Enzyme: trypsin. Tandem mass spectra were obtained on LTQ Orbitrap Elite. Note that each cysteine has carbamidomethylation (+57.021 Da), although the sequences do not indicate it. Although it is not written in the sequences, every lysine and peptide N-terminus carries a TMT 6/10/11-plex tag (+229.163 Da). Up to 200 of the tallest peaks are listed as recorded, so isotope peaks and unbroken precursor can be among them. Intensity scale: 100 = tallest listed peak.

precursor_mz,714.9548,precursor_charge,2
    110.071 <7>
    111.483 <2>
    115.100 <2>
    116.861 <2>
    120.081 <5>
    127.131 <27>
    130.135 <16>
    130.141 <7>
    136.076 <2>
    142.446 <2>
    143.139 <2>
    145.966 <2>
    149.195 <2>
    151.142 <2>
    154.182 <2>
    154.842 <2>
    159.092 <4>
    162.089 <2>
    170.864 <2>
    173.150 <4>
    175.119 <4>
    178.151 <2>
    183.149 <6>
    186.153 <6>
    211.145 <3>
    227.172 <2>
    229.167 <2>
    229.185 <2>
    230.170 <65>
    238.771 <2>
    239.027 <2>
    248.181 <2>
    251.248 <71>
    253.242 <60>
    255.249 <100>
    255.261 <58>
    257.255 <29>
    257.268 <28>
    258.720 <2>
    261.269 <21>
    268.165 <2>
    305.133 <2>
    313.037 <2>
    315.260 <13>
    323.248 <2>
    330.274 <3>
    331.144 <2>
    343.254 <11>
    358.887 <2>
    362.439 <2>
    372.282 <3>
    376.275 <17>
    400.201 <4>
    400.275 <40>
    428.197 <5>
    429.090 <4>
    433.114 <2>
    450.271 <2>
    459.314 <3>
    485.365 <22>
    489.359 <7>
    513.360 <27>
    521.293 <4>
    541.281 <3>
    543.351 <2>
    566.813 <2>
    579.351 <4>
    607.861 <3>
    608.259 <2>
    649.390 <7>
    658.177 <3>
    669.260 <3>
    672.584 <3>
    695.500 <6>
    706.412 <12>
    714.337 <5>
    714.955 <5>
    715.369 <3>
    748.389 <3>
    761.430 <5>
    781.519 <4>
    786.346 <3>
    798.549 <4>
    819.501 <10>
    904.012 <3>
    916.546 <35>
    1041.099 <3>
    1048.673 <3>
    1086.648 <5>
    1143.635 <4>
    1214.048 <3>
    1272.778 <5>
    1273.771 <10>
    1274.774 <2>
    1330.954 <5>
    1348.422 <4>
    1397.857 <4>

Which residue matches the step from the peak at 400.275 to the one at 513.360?
The spacing of 113.085 matches leucine or isoleucine (L/I), whose residue mass is 113.084.

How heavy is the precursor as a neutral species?
M = (m/z − 1.00728) × 2 = 1427.895 Da.

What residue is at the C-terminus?
Lysine (K)

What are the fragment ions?
127.131 tag reporter | 130.135 tag reporter | 130.141 tag reporter | 230.170 tag ion | 268.165 internal GLP | 315.260 a1 | 331.144 internal LGC | 343.254 b1 | 372.282 a2 | 376.275 y1 | 400.275 b2 | 428.197 internal PLGC | 485.365 a3 | 489.359 y2 | 513.360 b3 | 541.281 internal PLGCI | 649.390 y3 | 706.412 y4 | 714.955 precursor²⁺ | 819.501 y5 | 916.546 y6 | 1086.648 y8

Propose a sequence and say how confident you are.
LGLPLGCIK
P(correct): 0.99

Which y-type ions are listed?
y1, y2, y3, y4, y5, y6 and y8.

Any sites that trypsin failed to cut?
Missed cleavages: none.

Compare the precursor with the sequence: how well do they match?
Theory gives m/z 714.9543; the error is then +0.7 ppm.